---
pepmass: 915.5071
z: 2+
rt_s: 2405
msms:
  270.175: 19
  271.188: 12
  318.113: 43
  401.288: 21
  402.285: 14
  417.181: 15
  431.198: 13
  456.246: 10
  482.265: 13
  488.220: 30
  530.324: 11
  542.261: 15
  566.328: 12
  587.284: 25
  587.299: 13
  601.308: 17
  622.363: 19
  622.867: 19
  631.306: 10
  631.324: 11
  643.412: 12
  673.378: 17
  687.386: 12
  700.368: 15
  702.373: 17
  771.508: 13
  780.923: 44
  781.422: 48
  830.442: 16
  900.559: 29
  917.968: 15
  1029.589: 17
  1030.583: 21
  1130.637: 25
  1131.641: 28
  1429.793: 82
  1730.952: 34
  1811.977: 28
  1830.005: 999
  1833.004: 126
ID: VAVMGELTEEKLELLR [99%]
Mods: none | Molecular formula: C80H140N20O26S | Theoretical neutral mass: 1828.9968 Da | Error: +1.5 ppm | Explained intensity: 76% | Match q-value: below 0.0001 | Taxon: Caulobacter vibrioides | Observed mass: 1829.000 Da | Order not fixed by the main ion series: G5-E6, L14-R16
Fragment assignments:
401.288 → y3
530.324 → y4
587.284 → b6
622.363 → y10 2+
622.867 → y10 2+ iso1
643.412 → y5
700.368 → b7
771.508 → y6
780.923 → y13 2+
781.422 → y13 2+ iso1
830.442 → y14 2+
900.559 → y7
1029.589 → y8
1030.583 → y8 iso1
1130.637 → y9
1131.641 → y9 iso1
1429.793 → y12
1730.952 → y15
1830.005 → precursor

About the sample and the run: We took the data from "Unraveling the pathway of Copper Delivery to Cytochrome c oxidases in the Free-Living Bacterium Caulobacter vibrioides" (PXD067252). Sample source (organism): Caulobacter vibrioides NA1000. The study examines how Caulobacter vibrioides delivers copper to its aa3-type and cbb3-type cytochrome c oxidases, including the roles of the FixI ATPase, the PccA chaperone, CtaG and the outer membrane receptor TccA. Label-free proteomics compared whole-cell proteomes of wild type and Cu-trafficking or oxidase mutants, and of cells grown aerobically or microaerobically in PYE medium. The sample: strain: NA1000; material: whole cells. The protease used was trypsin. Recorded on timsTOF Pro.